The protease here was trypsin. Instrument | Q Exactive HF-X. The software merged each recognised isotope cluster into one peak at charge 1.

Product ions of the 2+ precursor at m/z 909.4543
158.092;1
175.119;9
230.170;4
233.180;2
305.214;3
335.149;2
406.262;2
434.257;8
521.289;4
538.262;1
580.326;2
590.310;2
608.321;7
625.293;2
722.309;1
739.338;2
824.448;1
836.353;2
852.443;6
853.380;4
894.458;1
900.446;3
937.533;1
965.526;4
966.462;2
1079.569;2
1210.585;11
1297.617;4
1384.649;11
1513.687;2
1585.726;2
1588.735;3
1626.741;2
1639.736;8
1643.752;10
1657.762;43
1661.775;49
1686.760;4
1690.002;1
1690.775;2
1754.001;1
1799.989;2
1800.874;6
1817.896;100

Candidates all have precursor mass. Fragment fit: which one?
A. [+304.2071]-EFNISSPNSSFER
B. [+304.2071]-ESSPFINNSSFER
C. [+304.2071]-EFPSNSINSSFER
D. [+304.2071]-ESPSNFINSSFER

B

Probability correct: 99%
Fragment assignments: 175.12 is y1 +R, 538.26 is y4 +SFE, 625.29 is y5 +S, 739.34 is y6 +N, 853.38 is y7 +N, 966.46 is y8 +I, 1210.59 is y10 +PF, 1297.62 is y11 +S, 1384.65 is y12 +S, 434.26 is b1 +[+304.2071]-E, 521.29 is b2 +S, 608.32 is b3 +S, 852.44 is b5 +PF, 965.53 is b6 +I, 1079.57 is b7 +N, 158.09 is y1-NH3, 722.31 is y6-NH3, 836.35 is y7-NH3, 590.31 is b3-H2O, 406.26 is a1, 580.33 is a3, 824.45 is a5, 937.53 is a6, 900.45 is precursor-H2O++, 1817.90 is precursor, 305.21 is cleaved tag